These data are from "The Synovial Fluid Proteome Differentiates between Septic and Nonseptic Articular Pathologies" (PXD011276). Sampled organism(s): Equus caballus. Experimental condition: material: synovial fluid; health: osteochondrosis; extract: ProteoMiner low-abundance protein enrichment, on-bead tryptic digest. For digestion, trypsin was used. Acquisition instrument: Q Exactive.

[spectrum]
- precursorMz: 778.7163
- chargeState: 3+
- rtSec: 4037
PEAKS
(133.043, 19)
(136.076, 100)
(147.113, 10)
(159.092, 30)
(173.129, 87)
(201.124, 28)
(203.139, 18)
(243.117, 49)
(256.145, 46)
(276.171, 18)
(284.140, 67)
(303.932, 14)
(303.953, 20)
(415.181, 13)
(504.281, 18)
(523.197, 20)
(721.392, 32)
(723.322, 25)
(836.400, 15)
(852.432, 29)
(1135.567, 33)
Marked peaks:
147.113  y1+
173.129  y3++
721.392  y7+
852.432  y8+
1135.567  y10+
201.124  b2+
836.400  b7+
256.145  int PW-CO
284.140  int PW
415.181  int PWM
523.197  int C[+57.0215]SFQ
133.043  C(cam) immonium
136.076  Y immonium
159.092  W immonium
Match: TVC[+57.0215]SFQIYTVPWMGTMSVVK
Estimated confidence: 0.90
Calculated mass: 2333.1258 Da
Mass error: +0.5 ppm
Share of listed intensity explained: 77%
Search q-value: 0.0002
From protein: Cystatin C (CST3, A0A3Q2I5T2)
Precursor neutral mass: 2333.127 Da
Order not fixed by the main ion series: T1-V2, C3-I7, Y8-V10, P11-W12, G14-S17